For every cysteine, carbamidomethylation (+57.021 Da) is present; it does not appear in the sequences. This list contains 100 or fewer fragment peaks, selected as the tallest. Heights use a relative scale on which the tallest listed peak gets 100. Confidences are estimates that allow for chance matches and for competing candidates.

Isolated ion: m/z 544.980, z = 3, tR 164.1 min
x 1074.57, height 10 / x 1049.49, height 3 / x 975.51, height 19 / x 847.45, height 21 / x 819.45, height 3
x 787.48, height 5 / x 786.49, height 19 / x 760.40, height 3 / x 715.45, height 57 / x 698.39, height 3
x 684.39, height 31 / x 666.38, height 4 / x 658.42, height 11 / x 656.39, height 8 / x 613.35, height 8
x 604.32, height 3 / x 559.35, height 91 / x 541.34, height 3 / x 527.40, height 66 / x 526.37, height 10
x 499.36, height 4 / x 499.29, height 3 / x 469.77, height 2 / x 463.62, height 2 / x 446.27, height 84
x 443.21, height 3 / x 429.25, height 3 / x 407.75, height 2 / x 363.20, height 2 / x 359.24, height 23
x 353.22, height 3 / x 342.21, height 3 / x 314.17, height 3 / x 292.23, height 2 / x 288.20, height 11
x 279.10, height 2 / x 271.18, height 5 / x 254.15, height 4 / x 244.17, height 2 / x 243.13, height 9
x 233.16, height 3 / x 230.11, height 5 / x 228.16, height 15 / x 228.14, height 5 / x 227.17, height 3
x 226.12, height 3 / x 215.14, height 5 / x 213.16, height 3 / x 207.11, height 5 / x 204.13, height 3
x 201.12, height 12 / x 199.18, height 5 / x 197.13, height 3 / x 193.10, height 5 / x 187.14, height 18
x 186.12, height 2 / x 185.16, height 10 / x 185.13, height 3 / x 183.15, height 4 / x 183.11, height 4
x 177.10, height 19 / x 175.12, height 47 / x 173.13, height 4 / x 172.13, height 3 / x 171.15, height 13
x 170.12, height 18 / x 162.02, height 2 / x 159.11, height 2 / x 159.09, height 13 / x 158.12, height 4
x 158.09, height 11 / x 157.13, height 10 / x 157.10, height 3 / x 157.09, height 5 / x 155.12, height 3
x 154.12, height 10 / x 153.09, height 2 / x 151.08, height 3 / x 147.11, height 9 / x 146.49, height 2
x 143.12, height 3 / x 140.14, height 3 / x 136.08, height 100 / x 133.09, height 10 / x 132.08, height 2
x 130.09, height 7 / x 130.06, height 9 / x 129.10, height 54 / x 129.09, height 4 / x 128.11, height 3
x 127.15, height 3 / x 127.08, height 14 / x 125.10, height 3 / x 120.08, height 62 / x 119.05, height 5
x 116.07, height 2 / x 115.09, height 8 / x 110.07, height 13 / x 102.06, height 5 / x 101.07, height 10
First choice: KLELEAYAGVISALR - 99%
PTMs: none; Formula: C74H125N19O22; Calculated monoisotopic mass: 1631.9247 Da; Intensity explained: 59%; Backbone bonds with an ion: 10 of 14; Source protein: BRCA2-interacting transcriptional repressor EMSY (EMSY, Q7Z589); Residues: 22-36; Protein's organism: Homo sapiens; Residues whose order the peaks leave open: K1-E5
Ion assignments: 175.12 y1, 288.20 y2, 359.24 y3, 446.27 y4, 559.35 y5, 715.45 y7, 786.49 y8, 613.35 b5, 684.39 b6, 847.45 b7, 975.51 b9, 1074.57 b10, 158.09 y1-NH3, 271.18 y2-NH3, 342.21 y3-NH3, 429.25 y4-NH3, 353.22 b3-H2O, 666.38 b6-H2O, 656.39 a6, 129.10 int. GV-CO, 157.10 int. GV, 157.13 int. AL-CO, 173.13 int. IS-CO, 183.11 int. IS-H2O, 185.13 int. AL, 185.16 int. VI-CO, 201.12 int. IS, 213.16 int. VI, 215.14 int. LE-CO, 228.14 int. AGV, 243.13 int. LE, 314.17 int. LEA, 443.21 int. ELEA, 102.06 immonium E, 136.08 immonium Y

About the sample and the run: Species sampled: Homo sapiens. The sample: material: peripheral blood mononuclear cells; treatment: inflammatory stimulation plus dexamethasone; extract: nuclear proteins; method: Q Exactive LC-MS/MS. The protease used was trypsin. Fragmentation was done with HCD.